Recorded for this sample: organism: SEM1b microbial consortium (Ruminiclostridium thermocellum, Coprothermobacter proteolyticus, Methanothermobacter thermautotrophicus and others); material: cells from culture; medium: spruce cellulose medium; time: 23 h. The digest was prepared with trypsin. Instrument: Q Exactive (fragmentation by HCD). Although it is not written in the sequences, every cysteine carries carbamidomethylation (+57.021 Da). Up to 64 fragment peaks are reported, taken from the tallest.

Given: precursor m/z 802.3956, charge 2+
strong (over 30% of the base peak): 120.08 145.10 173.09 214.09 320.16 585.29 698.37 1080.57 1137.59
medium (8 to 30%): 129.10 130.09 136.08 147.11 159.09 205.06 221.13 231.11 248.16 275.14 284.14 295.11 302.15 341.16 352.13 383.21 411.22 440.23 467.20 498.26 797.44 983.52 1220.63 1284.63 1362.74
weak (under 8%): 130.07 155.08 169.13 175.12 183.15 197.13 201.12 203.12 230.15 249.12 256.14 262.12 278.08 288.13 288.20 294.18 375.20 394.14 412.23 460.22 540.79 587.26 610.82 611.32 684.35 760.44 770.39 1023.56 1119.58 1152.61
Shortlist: {"TAFM(+15.99)GPWVISSYTK": "99%"}
Modified residues: oxidation on M4
Molecular formula: C75H110N16O21S
Monoisotopic mass: 1602.7752 Da
Precursor mass error: +0.9 ppm
Organism: Acetivibrio thermocellus
Termini: one end was not made by the enzyme
Order not fixed by the main ion series: T1-A2
What each peak is:
120.08,immonium F
129.10,y1-H2O
130.09,y1-NH3
136.08,immonium Y
145.10,a2
147.11,y1
155.08,b2-H2O
159.09,immonium W
173.09,b2
201.12,int. IS
205.06,int. M(+15.99)G
230.15,y2-H2O
248.16,y2
256.14,int. PW-CO
284.14,int. PW
295.11,int. FM(+15.99)
302.15,b3-H2O
320.16,b3
341.16,int. GPW
352.13,int. FM(+15.99)G
383.21,int. PWV
411.22,y3
440.23,int. GPWV
467.20,b4
498.26,y4
540.79,y9 2+
585.29,y5
698.37,y6
770.39,precursor-CH4SO 2+
797.44,y7
983.52,y8
1080.57,y9
1119.58,y10-H2O
1137.59,y10
1220.63,y11-CH4SO
1284.63,y11